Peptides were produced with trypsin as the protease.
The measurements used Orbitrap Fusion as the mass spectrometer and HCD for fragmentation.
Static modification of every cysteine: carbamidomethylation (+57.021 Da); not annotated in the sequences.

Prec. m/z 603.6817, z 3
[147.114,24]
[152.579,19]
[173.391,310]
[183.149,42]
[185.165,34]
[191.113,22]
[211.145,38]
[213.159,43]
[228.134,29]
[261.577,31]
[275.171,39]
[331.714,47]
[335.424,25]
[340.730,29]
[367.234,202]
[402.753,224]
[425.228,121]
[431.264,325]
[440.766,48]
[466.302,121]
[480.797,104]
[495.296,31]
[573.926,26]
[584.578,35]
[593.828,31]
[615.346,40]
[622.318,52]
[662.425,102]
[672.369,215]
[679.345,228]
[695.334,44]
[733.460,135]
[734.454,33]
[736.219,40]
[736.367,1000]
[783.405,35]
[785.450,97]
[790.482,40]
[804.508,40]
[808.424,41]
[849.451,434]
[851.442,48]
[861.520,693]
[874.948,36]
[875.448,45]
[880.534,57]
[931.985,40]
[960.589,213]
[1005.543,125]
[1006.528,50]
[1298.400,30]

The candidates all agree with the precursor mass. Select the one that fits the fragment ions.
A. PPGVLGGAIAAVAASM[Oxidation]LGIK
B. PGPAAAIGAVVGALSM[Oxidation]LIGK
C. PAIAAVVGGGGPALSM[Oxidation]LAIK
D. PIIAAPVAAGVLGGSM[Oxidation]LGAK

Chosen: D (PIIAAPVAAGVLGGSM[Oxidation]LGAK). Matched b and y ion counts: 1 for A, 1 for B, 1 for C and 16 for D.

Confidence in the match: near certain
Matched peaks: 736.367 y8; 861.520 b10; 849.451 y9; 679.345 y7; 672.369 y15++; 960.589 b11; 733.460 b8; 1005.543 y11; 466.302 b5; 425.228 y9++; 662.425 b7; 785.450 y9-CH4SO; 622.318 y6; 213.159 int(VL); 183.149 a2; 615.346 y7-CH4SO; 804.508 b9; 275.171 y3; 211.145 b2; 185.165 int(VL-CO); 495.296 int(PVAAGV); 228.134 int(AGV); 147.114 y1